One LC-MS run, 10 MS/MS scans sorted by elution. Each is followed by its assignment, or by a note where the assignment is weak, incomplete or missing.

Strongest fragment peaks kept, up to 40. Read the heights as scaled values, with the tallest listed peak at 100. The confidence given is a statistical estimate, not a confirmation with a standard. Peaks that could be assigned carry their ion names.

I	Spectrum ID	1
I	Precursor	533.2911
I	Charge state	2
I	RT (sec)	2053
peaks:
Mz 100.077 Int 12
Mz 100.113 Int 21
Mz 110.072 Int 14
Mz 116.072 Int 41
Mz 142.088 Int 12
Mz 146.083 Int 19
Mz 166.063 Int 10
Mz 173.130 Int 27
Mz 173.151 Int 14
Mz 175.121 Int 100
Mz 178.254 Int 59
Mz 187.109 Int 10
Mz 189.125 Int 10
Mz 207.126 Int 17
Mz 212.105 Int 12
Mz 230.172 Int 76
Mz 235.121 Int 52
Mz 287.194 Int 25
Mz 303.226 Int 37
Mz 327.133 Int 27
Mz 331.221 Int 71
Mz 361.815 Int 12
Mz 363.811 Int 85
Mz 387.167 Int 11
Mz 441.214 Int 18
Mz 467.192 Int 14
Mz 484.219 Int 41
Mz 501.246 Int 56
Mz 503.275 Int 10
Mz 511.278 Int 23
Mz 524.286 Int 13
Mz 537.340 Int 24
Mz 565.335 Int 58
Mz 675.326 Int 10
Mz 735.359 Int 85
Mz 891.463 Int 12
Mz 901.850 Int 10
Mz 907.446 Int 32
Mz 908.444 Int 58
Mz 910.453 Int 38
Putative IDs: none found

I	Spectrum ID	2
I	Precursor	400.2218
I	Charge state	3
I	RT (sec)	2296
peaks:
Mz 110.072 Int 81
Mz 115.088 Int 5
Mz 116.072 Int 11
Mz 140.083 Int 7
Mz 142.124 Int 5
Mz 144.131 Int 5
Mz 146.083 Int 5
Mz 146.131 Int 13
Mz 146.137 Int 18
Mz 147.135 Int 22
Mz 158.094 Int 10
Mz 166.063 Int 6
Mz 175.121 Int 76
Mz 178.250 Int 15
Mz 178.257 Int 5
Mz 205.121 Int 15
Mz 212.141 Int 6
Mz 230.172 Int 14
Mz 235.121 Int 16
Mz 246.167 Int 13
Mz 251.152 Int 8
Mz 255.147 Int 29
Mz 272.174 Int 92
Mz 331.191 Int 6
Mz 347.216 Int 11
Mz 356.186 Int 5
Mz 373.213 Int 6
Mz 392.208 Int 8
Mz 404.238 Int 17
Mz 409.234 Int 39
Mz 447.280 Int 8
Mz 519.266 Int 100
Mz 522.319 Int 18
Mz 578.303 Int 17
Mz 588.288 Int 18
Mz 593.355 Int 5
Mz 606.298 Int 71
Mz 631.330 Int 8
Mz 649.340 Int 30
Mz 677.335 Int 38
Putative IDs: unknown

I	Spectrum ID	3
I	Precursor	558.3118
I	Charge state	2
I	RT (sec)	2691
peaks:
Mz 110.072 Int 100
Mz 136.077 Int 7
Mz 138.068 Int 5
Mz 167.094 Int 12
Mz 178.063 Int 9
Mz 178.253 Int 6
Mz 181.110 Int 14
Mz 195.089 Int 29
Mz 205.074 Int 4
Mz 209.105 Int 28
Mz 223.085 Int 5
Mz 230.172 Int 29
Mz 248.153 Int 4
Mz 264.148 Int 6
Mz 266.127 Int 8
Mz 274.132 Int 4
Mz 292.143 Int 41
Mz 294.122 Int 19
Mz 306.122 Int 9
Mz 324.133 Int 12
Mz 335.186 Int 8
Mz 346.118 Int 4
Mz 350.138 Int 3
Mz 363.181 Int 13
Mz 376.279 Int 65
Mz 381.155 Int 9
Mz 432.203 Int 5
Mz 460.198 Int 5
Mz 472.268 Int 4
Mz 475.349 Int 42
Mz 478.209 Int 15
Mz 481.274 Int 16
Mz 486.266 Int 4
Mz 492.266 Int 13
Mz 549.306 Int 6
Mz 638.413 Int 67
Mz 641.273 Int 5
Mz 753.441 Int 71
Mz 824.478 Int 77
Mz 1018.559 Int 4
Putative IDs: unknown

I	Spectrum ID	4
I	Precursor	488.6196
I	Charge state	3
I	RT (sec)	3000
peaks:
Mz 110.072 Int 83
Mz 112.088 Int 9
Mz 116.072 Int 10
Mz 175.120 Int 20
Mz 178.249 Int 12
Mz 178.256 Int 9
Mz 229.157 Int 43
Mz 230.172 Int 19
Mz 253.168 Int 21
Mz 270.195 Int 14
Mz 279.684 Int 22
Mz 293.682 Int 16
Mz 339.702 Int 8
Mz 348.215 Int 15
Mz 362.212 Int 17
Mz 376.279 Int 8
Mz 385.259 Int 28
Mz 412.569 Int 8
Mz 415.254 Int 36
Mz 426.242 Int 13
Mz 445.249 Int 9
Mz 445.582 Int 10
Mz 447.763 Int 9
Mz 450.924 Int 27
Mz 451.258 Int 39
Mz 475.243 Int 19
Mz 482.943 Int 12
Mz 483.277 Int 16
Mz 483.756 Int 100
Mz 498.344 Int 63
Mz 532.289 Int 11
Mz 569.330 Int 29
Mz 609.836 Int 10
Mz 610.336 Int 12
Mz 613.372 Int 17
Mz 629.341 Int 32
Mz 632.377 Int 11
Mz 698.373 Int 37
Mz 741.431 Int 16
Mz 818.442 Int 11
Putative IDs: unidentified

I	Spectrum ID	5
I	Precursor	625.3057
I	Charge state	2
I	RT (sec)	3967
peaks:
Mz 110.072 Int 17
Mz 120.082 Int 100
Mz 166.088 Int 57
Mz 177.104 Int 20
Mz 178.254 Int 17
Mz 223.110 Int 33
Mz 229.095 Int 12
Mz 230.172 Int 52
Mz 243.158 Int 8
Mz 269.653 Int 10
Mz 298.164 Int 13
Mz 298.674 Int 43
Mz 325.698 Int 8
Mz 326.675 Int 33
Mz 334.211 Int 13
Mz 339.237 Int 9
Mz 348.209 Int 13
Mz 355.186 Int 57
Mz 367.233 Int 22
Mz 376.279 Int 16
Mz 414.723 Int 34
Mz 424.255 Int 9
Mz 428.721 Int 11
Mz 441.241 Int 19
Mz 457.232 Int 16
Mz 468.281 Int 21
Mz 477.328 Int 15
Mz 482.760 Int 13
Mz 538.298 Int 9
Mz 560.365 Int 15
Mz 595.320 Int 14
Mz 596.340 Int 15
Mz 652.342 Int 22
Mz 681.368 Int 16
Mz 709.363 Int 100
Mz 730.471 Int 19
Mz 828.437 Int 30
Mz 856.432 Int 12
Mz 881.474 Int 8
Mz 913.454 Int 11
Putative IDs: none found

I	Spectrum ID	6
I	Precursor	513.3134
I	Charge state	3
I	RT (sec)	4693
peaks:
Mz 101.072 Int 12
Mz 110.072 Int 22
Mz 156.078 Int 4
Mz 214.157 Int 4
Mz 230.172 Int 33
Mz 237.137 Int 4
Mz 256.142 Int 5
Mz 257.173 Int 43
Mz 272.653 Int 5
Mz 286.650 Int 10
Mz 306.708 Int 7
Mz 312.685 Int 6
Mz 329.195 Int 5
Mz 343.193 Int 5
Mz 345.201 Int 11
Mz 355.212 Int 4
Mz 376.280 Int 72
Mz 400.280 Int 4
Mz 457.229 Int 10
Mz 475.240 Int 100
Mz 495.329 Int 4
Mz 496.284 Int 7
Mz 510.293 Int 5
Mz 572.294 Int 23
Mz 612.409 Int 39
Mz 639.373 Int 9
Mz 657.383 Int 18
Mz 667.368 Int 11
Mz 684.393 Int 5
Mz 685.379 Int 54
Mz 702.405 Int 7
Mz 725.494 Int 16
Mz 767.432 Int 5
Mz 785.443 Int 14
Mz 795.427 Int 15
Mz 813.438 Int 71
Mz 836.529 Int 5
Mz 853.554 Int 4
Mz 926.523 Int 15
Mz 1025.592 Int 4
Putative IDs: unassigned

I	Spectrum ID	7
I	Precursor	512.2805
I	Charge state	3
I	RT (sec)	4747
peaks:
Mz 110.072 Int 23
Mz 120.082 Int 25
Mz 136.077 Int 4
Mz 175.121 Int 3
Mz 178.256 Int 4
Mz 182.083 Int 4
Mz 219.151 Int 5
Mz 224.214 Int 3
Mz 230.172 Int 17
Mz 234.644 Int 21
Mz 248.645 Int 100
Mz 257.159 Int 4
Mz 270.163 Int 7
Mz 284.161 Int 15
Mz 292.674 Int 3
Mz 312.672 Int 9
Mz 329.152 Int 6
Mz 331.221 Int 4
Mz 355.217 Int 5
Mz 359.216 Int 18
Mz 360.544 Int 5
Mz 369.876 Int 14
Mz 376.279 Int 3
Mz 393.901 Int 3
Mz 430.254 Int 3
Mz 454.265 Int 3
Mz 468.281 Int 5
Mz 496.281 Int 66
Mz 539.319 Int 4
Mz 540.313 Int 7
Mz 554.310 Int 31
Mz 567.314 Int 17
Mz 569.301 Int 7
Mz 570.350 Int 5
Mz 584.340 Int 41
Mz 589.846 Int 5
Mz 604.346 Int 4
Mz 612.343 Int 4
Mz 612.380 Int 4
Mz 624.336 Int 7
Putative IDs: unknown

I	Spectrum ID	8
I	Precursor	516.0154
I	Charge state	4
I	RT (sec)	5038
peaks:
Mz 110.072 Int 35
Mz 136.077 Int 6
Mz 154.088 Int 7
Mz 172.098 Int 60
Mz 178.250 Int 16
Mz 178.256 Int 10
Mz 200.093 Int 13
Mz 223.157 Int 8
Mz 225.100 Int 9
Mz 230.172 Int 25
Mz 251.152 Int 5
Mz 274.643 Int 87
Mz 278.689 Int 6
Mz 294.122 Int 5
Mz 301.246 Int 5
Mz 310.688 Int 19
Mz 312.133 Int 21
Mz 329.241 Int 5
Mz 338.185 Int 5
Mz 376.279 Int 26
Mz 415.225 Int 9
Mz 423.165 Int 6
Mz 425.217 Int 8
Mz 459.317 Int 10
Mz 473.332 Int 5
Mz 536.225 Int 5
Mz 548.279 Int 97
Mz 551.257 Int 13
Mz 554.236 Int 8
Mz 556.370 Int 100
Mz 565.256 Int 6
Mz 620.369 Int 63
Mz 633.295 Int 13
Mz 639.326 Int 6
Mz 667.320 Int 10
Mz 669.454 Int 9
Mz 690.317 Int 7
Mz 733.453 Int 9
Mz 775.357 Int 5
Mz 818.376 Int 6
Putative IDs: unknown

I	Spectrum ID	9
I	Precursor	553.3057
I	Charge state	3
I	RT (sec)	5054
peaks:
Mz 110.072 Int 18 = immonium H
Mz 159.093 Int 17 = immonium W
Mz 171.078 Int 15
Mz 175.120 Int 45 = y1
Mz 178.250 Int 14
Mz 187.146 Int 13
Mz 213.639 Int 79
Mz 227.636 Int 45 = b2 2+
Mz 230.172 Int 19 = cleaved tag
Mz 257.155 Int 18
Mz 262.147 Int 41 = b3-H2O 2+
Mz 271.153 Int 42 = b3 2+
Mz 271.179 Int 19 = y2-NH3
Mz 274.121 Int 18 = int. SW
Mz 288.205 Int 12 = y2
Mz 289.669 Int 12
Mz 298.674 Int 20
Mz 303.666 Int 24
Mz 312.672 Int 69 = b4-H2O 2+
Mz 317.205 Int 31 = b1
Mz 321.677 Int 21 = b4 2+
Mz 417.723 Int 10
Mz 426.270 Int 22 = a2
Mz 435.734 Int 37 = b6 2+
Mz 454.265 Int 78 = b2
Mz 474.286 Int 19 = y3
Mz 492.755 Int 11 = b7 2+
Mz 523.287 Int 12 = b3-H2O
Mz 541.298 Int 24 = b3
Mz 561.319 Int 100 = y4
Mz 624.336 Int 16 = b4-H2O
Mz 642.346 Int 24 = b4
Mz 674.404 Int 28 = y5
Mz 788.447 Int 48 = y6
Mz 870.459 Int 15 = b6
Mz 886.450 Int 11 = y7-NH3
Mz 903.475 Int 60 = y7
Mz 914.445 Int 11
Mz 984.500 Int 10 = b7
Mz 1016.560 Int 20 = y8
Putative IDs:
* (+229.16)-SHSTLDNISWLR 99%
Calculated monoisotopic mass: 1656.8787 Da
Mass error: +10.0 ppm

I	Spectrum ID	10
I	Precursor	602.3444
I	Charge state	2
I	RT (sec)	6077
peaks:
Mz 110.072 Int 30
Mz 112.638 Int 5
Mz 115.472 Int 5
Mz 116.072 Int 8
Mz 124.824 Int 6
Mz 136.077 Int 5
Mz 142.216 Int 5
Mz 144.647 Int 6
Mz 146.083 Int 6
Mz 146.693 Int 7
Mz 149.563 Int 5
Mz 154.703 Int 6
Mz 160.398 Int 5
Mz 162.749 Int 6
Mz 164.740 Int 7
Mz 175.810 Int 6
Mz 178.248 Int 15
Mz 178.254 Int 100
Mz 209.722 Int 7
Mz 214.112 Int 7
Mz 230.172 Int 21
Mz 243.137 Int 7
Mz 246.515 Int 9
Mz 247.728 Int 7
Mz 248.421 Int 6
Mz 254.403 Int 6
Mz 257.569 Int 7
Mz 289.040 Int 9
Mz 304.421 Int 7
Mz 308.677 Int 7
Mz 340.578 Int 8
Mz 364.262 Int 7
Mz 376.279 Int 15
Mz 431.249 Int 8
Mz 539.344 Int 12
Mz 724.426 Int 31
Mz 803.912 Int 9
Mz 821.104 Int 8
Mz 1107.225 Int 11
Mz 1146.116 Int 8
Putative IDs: no confident match

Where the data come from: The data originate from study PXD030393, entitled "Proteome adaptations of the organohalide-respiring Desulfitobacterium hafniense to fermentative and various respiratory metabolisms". Organism of origin: Desulfitobacterium hafniense DCB-2. Sample details: strain: DCB-2; material: cells; extract: OFF-Gel peptide fraction; fraction: 09. Protease used: trypsin. Instrument = Orbitrap Fusion Lumos; fragmentation = HCD.